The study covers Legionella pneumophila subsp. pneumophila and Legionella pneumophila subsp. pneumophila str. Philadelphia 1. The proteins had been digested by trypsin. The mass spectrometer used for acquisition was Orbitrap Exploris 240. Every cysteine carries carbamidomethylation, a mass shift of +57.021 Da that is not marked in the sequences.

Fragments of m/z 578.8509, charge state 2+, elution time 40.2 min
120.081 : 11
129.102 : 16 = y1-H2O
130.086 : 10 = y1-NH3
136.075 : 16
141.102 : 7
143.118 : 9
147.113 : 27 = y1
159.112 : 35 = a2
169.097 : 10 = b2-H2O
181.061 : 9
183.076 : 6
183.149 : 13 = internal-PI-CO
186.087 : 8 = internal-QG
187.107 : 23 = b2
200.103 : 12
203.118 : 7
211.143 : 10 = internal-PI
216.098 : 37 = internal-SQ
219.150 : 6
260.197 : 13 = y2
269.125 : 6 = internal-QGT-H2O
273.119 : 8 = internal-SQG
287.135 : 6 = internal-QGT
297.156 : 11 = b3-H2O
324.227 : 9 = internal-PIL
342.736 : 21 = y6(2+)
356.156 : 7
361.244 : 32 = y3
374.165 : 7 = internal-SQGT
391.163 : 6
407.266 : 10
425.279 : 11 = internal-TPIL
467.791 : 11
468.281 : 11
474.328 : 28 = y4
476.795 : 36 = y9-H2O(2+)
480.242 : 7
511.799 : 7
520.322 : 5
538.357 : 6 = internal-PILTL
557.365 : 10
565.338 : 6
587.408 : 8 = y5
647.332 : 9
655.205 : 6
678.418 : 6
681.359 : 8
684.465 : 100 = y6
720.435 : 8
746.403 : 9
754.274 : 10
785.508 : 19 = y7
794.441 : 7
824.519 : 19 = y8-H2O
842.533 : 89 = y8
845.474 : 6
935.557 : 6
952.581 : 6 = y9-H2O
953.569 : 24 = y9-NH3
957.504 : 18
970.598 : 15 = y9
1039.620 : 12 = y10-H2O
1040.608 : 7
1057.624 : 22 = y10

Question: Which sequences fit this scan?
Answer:
- VSQGTPILTLK, 0.99

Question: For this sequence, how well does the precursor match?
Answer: Theory gives m/z 578.8504; the error is then +0.8 ppm.